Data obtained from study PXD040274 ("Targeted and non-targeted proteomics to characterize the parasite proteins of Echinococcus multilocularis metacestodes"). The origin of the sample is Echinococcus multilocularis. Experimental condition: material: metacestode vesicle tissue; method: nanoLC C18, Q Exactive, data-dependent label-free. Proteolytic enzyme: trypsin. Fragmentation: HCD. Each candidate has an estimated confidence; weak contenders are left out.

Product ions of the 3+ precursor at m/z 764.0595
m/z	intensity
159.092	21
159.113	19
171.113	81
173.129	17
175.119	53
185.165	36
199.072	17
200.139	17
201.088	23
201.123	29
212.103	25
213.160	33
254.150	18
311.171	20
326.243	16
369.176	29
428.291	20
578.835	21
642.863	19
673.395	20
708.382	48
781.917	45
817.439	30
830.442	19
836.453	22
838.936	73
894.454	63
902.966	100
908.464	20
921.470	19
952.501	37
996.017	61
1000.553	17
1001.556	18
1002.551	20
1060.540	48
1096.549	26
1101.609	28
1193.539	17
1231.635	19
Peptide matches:
#1 VAESVQNFMQGLGVASGAVNRR	90%
Modified residues: none; Formula: C96H160N32O31S; Precursor mass error: -3.5 ppm; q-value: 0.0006; Protein: Ndr (EmuJ_001065500, A0A068YLB9)
Labelled peaks: 902.966 is y17^2, 171.113 is b2, 838.936 is y16^2, 894.454 is y17-NH3^2, 996.017 is y19^2, 175.119 is y1, 708.382 is y14^2, 1060.540 is y20^2, 781.917 is y15^2, 952.501 is y18^2, 369.176 is b4-H2O, 201.088 is internal AE, 578.835 is y12^2, 642.863 is y13^2